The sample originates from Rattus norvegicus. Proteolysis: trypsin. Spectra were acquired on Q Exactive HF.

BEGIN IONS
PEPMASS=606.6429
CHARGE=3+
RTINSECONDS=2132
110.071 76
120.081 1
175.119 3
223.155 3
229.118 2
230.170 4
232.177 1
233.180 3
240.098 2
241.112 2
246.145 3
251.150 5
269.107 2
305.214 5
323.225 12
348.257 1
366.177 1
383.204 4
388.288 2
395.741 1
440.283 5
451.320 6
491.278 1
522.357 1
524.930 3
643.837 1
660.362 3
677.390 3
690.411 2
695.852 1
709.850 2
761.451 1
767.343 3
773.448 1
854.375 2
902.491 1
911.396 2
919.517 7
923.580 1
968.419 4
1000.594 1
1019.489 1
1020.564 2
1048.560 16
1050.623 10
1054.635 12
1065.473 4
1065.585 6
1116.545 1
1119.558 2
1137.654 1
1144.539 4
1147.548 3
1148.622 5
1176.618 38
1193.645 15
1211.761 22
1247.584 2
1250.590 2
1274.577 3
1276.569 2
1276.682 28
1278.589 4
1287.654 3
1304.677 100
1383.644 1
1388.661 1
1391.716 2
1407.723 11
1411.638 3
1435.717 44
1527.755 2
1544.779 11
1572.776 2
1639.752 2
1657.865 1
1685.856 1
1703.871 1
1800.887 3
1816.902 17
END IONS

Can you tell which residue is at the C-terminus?
N = asparagine.

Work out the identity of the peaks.
246.145 -> y2 +LN; 383.204 -> y3 +H; 677.390 -> b3 +[TMTpro]-RSE; 395.741 -> b4(2+) +L; 919.517 -> b5 +E; 1048.560 -> b6 +E; 1176.618 -> b7 +Q; 1304.677 -> b8 +Q; 1435.717 -> b9 +M; 1572.776 -> b10 +H; 1685.856 -> b11 +L; 229.118 -> y2-NH3; 366.177 -> y3-NH3; 660.362 -> b3-NH3; 773.448 -> b4-NH3; 902.491 -> b5-NH3; 1287.654 -> b8-NH3; 643.837 -> b8-H2O(2+); 709.850 -> b9-NH3(2+); 1020.564 -> a6; 1148.622 -> a7; 1276.682 -> a8; 1407.723 -> a9; 1544.779 -> a10; 1657.865 -> a11; 223.155 -> internal HL-CO; 241.112 -> internal MH-CO; 251.150 -> internal HL; 269.107 -> internal MH; 110.071 -> immonium H; 305.214 -> cleaved tag

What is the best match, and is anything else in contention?
1. [TMTpro]-RSELEEQQMHLN	99%

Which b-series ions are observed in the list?
b3, b4, b5, b6, b7, b8, b9, b10 and b11.

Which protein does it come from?
Cytoplasmic dynein 1 heavy chain 1 (Dync1h1, P38650), residues 3189 to 3200; it is shared, with other genes numbering 1.